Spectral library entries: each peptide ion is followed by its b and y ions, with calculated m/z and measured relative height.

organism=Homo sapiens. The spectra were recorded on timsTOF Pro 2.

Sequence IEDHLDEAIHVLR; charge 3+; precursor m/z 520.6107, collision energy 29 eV
262.669   940 y4++
288.203   671 y2
387.271   304 y3
476.764   436 y8++
495.220   999 b4
524.330   377 y4
533.306   504 y9++
587.280   916 b10++
601.836   470 y10++
637.414   397 y5
659.349   641 y11++
708.452   387 y6
723.331   250 b6
723.870   450 y12++
837.494   353 y7
852.373   294 b7
923.411   558 b8
952.521   225 y8
1036.495   289 b9
1065.605   495 y9

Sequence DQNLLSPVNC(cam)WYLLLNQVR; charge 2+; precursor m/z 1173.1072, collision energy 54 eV
244.093   999 b2
274.187   472 y2
358.136   506 b3
471.220   536 b4
516.289   558 y4
629.373   94 y5
671.336   167 b6
742.457   386 y6
855.541   266 y7

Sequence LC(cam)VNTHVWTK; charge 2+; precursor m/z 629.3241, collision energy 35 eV
274.122   955 b2
434.240   423 y3
670.367   999 y5
771.415   868 y6
984.526   518 y8
1010.488   387 b8
1144.557   561 y9

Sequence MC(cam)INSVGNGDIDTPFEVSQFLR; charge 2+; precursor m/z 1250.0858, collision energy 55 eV
292.078   999 b2
405.162   907 b3
435.271   441 y3
519.205   432 b4
563.330   358 y4
606.237   842 b5
650.362   785 y5
705.306   528 b6
749.430   384 y6
762.327   292 b7
876.370   262 b8
878.473   519 y7
933.392   314 b9
1025.542   179 y8
1048.419   166 b10
1122.594   222 y9
1161.503   436 b11
1223.642   410 y10
1276.530   314 b12
1338.669   345 y11
1377.577   419 b13
1566.780   214 y13

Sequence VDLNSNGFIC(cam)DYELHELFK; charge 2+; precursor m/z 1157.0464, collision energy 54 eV
294.181   283 y2
328.187   414 b3
407.265   635 y3
442.230   709 b4
529.262   461 b5
536.308   496 y4
643.305   267 b6
673.367   999 y5
700.326   438 b7
786.451   205 y6
847.394   507 b8
915.493   383 y7
960.479   546 b9
1078.557   538 y8
1193.584   209 y9
1235.536   228 b11
1353.614   349 y10
1466.698   35 y11
1640.726   178 b14
1670.788   221 y13

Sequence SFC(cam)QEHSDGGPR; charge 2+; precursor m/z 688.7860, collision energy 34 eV
386.215   999 y4
588.274   851 y6
725.333   476 y7
854.375   749 y8
876.331   460 b7
982.434   453 y9
1105.400   304 b10
1142.464   390 y10

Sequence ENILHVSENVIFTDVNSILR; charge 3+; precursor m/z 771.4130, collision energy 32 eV
459.256   286 y8++
470.261   692 b4
488.319   709 y4
518.757   473 b9++
532.790   655 y9++
568.291   531 b10++
589.332   344 y10++
602.362   609 y5
607.320   684 b5
624.833   489 b11++
701.430   987 y6
706.388   825 b6
793.420   526 b7
806.404   477 b14++
816.457   742 y7
855.938   576 b15++
917.505   626 y8
921.989   37 y16++
922.463   684 b8
1036.506   663 b9
1064.573   270 y9
1135.574   522 b10
1177.658   323 y10
1248.658   999 b11

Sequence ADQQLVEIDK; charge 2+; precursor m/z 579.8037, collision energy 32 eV
315.130   547 b3
375.224   244 y3
443.188   656 b4
504.266   502 y4
603.335   574 y5
716.419   999 y6
844.477   511 y7
972.536   484 y8

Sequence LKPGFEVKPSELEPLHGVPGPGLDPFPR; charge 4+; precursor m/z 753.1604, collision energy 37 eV
516.293   999 y4
526.780   454 y10++
673.354   440 y13++
801.425   327 y7
899.486   167 y17++
1052.552   403 y10
1056.578   385 b20++
1169.631   261 y22++
1208.642   516 y12

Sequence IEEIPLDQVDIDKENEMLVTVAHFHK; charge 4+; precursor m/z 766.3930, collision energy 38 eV
243.134   303 b2
284.172   176 y2
369.706   245 y6++
372.177   999 b3
420.230   158 y7++
431.240   308 y3
469.764   155 y8++
485.261   281 b4
526.306   108 y9++
568.299   556 y4
582.313   94 b5
591.826   176 y10++
639.336   760 y5
656.348   37 y11++
713.369   120 y12++
738.405   375 y6
777.890   258 y13++
810.424   175 b7
819.417   112 b14++
839.452   540 y7
841.938   134 y14++
899.451   292 y15++
938.483   253 b8
938.521   888 y8
940.960   256 b16++
955.993   184 y16++
1013.507   184 y17++
1037.551   150 b9
1051.605   226 y9
1063.022   39 b18++
1063.041   181 y18++
1112.556   122 b19++
1127.070   240 y19++
1163.080   187 b20++
1182.645   128 y10
1184.584   331 y20++
1212.614   14 b21++
1241.126   98 y21++
1289.652   275 y22++
1311.688   81 y11
1425.731   87 y12
1458.726   170 b25++
1554.773   76 y13

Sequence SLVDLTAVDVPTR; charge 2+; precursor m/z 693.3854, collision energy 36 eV
201.123   273 b2
300.192   330 b3
373.219   114 y3
415.219   385 b4
472.288   999 y4
528.303   296 b5
587.315   493 y5
629.350   239 b6
686.383   531 y6
700.388   256 b7
757.420   455 y7
799.456   49 b8
858.468   709 y8
914.483   155 b9
971.552   254 y9
1086.579   470 y10
1185.647   97 y11

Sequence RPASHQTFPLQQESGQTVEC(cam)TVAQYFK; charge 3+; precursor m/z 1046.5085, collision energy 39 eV
294.181   585 y2
412.230   463 b4
457.245   323 y3
632.333   505 b11++
656.340   889 y5
677.348   713 b6
696.363   920 b12++
760.884   500 b13++
778.395   579 b7
804.400   566 b14++
856.456   804 y7
896.940   695 b16++
925.464   999 b8
937.933   469 y16++
947.464   634 b17++
996.998   463 b18++
1016.487   554 y8
1061.519   487 b19++
1107.031   445 y19++
1135.601   646 b10
1145.530   615 y9
1244.598   152 y10
1345.646   439 y11

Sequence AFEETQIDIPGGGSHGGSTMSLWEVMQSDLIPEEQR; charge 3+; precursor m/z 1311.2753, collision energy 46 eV
432.220   999 y3
477.198   845 b4
578.246   532 b5
658.315   775 y5
706.304   864 b6
771.400   410 y6
819.388   339 b7
884.484   429 y7
934.415   192 b8
1047.499   679 b9
1086.543   455 y9
1294.092   820 b25++
1345.642   410 y11
1359.612   743 b26++
1443.163   346 y27++
1557.219   64 y29++
1637.755   436 b31++